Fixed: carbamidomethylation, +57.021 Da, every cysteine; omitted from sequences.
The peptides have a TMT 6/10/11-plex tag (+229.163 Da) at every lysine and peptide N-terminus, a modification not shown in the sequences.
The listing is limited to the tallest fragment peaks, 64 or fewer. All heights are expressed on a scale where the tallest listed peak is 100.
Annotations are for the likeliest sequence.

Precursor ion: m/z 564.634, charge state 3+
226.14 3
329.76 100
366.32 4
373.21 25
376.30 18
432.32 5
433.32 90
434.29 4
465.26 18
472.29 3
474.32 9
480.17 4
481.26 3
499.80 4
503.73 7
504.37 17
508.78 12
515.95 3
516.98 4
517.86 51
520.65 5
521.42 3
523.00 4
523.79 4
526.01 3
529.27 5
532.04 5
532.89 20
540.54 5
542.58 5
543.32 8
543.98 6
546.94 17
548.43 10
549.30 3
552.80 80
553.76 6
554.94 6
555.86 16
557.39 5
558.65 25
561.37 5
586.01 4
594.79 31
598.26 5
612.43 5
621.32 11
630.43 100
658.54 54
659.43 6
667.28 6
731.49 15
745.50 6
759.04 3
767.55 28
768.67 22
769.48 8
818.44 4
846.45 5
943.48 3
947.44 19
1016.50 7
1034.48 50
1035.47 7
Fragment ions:
329.76: y5(2+)
373.21: y6(2+)
376.30: y1
432.32: b2
433.32: y2
434.29: y2 M+1
465.26: b7-18(2+)
474.32: b7(2+)
504.37: y3
508.78: b8-18(2+)
517.86: b8(2+)
543.32: y4-18
558.65: p-18(3+)
561.37: y4
594.79: b10(2+)
621.32: b11-18(2+)
630.43: b11(2+)
658.54: y5
659.43: y5 M+1
731.49: b5
745.50: y6
818.44: b6
943.48: y8-18
947.44: b7
1016.50: b8-18
1034.48: b8
1035.47: b8 M+1
Likeliest peptide: SN(deam)GELSESPGAGK (high)
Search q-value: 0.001 | Stretches of unproven order: S1-N2, G3-L5

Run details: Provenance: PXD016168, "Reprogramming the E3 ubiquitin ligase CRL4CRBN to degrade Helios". Species of origin: Homo sapiens. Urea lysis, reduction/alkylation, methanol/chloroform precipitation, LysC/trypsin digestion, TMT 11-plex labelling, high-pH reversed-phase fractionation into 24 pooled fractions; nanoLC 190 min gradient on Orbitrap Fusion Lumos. Conditions of this sample: run type: fraction series; strain: Jurkat; material: cells; health: T-cell acute lymphoblastic leukemia cell line; time: 4 hours; tmt channels: vehicle (DMSO) x3, ALV1 1 µM, ALV2 1 µM; fraction: 10. For digestion, trypsin was used. The fragmentation method was CID, and the measurements were made on Orbitrap Fusion Lumos. Expect fragment mass errors of up to 0.5 m/z.